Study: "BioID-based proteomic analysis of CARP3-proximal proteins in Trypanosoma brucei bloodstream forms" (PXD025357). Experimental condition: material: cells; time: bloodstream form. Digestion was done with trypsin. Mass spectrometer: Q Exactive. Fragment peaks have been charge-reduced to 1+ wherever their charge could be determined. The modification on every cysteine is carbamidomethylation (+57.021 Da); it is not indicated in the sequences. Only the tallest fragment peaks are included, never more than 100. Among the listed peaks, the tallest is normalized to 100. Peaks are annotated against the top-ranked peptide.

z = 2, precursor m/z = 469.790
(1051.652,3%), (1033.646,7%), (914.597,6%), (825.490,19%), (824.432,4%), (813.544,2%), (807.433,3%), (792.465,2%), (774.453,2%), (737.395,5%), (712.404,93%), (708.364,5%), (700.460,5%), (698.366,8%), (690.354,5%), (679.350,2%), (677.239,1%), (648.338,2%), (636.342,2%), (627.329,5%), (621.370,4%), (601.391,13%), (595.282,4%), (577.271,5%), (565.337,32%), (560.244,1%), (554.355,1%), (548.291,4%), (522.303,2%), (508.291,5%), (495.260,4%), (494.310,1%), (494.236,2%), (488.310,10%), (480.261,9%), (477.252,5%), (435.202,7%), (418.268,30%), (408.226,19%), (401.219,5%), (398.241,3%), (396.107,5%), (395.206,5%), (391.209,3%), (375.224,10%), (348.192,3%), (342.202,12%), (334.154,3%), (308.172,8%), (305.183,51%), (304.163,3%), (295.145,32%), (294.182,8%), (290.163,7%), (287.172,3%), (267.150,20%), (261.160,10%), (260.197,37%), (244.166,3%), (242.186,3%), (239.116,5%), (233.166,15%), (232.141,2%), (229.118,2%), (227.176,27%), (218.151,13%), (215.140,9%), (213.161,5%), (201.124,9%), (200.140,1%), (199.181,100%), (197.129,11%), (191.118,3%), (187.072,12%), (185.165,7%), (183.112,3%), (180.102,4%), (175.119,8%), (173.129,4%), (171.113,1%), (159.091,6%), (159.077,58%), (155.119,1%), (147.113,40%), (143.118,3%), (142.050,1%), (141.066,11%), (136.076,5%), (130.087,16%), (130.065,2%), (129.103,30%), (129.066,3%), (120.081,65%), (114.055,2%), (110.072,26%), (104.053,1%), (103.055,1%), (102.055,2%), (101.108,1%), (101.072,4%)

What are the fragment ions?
{"imm(K)": 101.108, "imm(F)": 120.081, "y1-H2O": 129.103, "y1-NH3": 130.087, "SA-H2O internal": 141.066, "y1": 147.113, "SA internal": 159.077, "a2": 199.181, "y2-H2O": 200.140, "y2-NH3": 201.124, "y2": 218.151, "b2": 227.176, "LF-CO internal": 233.166, "LF internal": 261.160, "FF-CO internal": 267.150, "y3-H2O": 287.172, "FF internal": 295.145, "y3": 305.183, "y6-NH3²⁺": 348.192, "LFF internal": 408.226, "y4": 418.268, "FFIS internal": 495.260, "y5": 565.337, "y6": 712.404, "b7-H2O": 774.453, "b7": 792.465, "y7": 825.490}

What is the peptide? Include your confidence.
LLFFISAK, probability 99%